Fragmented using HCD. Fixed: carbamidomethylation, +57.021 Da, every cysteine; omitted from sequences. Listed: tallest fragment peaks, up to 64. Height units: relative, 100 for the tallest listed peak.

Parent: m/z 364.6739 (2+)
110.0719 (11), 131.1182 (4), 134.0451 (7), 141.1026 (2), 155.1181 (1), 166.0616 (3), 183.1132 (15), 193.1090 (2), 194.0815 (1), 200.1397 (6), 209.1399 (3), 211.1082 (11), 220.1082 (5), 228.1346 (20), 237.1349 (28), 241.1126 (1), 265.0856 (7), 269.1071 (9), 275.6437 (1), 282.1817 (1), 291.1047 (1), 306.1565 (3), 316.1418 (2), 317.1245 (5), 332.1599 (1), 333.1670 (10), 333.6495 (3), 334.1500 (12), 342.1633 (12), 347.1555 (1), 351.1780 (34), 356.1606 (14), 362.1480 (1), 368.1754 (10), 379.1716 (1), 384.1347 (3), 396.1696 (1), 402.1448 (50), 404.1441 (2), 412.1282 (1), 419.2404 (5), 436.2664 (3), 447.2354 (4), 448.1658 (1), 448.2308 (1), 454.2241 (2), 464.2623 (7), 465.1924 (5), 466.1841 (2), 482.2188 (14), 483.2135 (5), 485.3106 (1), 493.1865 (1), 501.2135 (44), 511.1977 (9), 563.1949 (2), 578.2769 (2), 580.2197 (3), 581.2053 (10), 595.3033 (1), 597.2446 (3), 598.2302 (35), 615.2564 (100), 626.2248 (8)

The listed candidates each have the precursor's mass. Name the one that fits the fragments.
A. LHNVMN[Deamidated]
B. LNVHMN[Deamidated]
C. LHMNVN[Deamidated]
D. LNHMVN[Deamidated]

B.

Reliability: 0.99
Assignments:
mz,ion
134.0451,y1
265.0856,y2
402.1448,y3
501.2135,y4
615.2564,y5
228.1346,b2
464.2623,b4
595.3033,b5
384.1347,y3-H2O
598.2302,y5-NH3
211.1082,b2-NH3
447.2354,b4-NH3
578.2769,b5-NH3
200.1397,a2
436.2664,a4
356.1606,parent-NH3^2+
209.1399,VH-CO internal
237.1349,VH internal
241.1126,HM-CO internal
269.1071,HM internal
351.1780,NVH internal
368.1754,VHM internal
482.2188,NVHM internal
110.0719,H immonium